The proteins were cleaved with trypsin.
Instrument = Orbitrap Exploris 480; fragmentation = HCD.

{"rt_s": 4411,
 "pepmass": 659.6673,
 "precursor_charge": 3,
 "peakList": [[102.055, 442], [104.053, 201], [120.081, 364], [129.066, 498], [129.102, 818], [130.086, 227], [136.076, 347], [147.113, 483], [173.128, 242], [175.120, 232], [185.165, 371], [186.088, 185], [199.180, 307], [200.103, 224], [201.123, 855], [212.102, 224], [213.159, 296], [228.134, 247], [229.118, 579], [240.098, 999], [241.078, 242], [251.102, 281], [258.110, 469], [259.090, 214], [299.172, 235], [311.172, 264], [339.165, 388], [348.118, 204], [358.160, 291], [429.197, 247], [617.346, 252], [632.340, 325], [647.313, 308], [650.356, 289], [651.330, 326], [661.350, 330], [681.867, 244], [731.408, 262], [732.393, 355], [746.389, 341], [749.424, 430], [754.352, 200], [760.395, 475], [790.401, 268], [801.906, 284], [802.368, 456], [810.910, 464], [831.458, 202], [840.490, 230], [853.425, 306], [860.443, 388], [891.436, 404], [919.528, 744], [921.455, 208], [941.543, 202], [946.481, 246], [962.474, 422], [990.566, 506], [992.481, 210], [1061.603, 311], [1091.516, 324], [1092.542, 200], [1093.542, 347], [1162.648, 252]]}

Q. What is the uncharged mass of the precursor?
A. A neutral mass of 1975.980 Da follows from (m/z − 1.00728) × 3.

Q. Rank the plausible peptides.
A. EQVEEEATAAGIVDM(+15.99)IKK
Chance of being right: 99%

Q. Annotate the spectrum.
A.
102.055: a1
104.053: imm(M)
129.066: internal-AG
129.102: y1-18
130.086: y1-17
147.113: y1
185.165: internal-IV-28
200.103: internal-AAG
201.123: internal-VE-28
213.159: internal-IV
228.134: internal-QV
229.118: internal-VE
240.098: b2-18
258.110: b2
259.090: internal-EE
339.165: b3-18
358.160: internal-VEE
617.346: y12^2
632.340: y5-18
650.356: y5
681.867: y13^2
731.408: y6-18
732.393: y6-17
746.389: y14^2
749.424: y6
801.906: y15-18^2
810.910: y15^2
860.443: y16^2
919.528: y8
990.566: y9
1061.603: y10
1162.648: y11

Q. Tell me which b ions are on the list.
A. b2.

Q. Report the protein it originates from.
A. Ferritin (ftnA_1, A0A6N2UW30, Bacteroides intestinalis), residues 126 to 143 (shared; other genes: 2).

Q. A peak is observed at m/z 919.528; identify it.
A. m/z 919.528 is assigned as y8, that is, the last 8 residues (GIVDMIKK), charge 1+.

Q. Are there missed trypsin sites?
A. 1 missed, following K17.